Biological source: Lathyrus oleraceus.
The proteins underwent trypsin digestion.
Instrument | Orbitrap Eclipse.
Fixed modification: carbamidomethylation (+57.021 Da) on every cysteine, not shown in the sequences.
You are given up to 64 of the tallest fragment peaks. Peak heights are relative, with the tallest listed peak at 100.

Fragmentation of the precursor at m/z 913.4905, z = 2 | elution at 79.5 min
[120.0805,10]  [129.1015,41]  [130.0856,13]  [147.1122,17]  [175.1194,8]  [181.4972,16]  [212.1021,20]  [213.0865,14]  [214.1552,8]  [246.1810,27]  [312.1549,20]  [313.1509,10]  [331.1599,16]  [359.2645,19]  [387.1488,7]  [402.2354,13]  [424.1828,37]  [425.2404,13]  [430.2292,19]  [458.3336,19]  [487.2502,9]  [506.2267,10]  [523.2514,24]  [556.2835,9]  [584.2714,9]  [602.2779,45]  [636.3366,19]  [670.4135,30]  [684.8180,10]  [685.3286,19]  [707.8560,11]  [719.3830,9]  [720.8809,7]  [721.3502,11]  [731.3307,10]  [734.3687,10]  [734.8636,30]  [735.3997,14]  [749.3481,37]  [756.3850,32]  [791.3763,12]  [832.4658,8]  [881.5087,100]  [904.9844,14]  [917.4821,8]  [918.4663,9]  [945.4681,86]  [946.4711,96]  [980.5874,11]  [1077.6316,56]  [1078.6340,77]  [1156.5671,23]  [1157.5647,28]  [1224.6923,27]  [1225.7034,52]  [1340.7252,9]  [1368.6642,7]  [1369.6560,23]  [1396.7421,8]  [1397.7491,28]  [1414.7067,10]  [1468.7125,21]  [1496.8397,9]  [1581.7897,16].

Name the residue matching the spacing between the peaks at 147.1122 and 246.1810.
The gap amounts to 99.0688; the matching residue is valine (V) at residue mass 99.0684.

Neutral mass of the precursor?
Take the m/z, subtract 1.00728, multiply what remains by 2, and you get 1824.966 Da.

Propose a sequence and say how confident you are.
KSDVGDFPVPNPDVLVK
Certainty: firm, 99%

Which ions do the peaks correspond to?
120.0805 = imm(F) | 129.1015 = y1-H2O | 130.0856 = y1-NH3 | 147.1122 = y1 | 212.1021 = PN internal | 213.0865 = PD internal | 246.1810 = y2 | 312.1549 = PDV internal | 313.1509 = b3-H2O | 331.1599 = b3 | 359.2645 = y3 | 387.1488 = DVGD internal | 402.2354 = a4 | 424.1828 = PNPD internal | 425.2404 = PDVL internal | 430.2292 = b4 | 458.3336 = y4 | 487.2502 = b5 | 523.2514 = PNPDV internal | 584.2714 = b6-H2O | 602.2779 = b6 | 636.3366 = PNPDVL internal | 670.4135 = y6 | 684.8180 = b13(2+) | 721.3502 = a7 | 731.3307 = b7-H2O | 734.3687 = b14(2+) | 749.3481 = b7 | 881.5087 = y8 | 904.9844 = p-NH3(2+) | 945.4681 = b9 | 946.4711 = b9 iso1 | 980.5874 = y9 | 1077.6316 = y10 | 1156.5671 = b11 | 1157.5647 = b11 iso1 | 1224.6923 = y11 | 1396.7421 = y13

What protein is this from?
Violaxanthin de-epoxidase (KIW84_030223, A0A9D4XP18, Pisum sativum), residues 199 to 215.